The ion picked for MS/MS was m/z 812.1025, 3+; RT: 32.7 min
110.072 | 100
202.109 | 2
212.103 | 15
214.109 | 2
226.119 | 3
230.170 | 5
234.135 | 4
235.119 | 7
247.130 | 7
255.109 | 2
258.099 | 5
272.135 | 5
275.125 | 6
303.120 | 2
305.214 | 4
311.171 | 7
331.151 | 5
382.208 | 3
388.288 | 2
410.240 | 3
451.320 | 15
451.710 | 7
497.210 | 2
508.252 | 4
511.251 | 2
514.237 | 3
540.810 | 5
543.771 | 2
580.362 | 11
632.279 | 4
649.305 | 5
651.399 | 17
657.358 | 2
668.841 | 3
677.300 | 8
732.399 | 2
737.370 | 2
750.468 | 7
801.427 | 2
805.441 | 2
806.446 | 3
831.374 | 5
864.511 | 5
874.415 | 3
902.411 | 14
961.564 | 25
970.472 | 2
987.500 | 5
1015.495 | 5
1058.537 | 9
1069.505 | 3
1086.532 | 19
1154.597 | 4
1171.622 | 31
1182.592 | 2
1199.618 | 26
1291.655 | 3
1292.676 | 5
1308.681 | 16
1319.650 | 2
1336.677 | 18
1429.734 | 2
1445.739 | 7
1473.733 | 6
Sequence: RDQNYPGAIAIHHPNVAEK[TMTpro]
How sure: 0.99
PTMs: a TMTpro tag on K19
Formula: C101[13C]7H169N31[15N]2O31
Calculated monoisotopic mass: 2433.2838 Da
Matched intensity: 89%
Protein match: Protease 1 (P15636)
Protein's organism: Achromobacter lyticus
Peak assignments: {"immonium H": 110.072, "int PN": 212.103, "int PGA": 226.119, "int HP": 235.119, "int HH-CO": 247.130, "b2-NH3": 255.109, "b2": 272.135, "int HH": 275.125, "cleaved tag": 305.214, "int PNV": 311.171, "int PNVA": 382.208, "int PGAIA": 410.240, "y1": 451.320, "b8^2": 451.710, "b4-NH3": 497.210, "b9^2": 508.252, "int PNVAE": 511.251, "b4": 514.237, "y7-H2O^2": 540.810, "b10^2": 543.771, "y2": 580.362, "a5": 649.305, "y3": 651.399, "b12^2": 668.841, "b5": 677.300, "b13^2": 737.370, "y4": 750.468, "b7": 831.374, "y5": 864.511, "a8": 874.415, "b8": 902.411, "y6": 961.564, "a9": 987.500, "b9": 1015.495, "a10": 1058.537, "b10-NH3": 1069.505, "b10": 1086.532, "a11": 1171.622, "b11-NH3": 1182.592, "b11": 1199.618, "a12": 1308.681, "b12-NH3": 1319.650, "b12": 1336.677, "a13": 1445.739, "b13": 1473.733}

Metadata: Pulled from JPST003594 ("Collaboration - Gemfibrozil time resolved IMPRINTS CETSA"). Sample species: Homo sapiens. Conditions of this sample: strain: PC3; fraction: 5. Enzymatic digestion was performed using trypsin. Spectra were acquired by HCD fragmentation; the instrument was Q Exactive.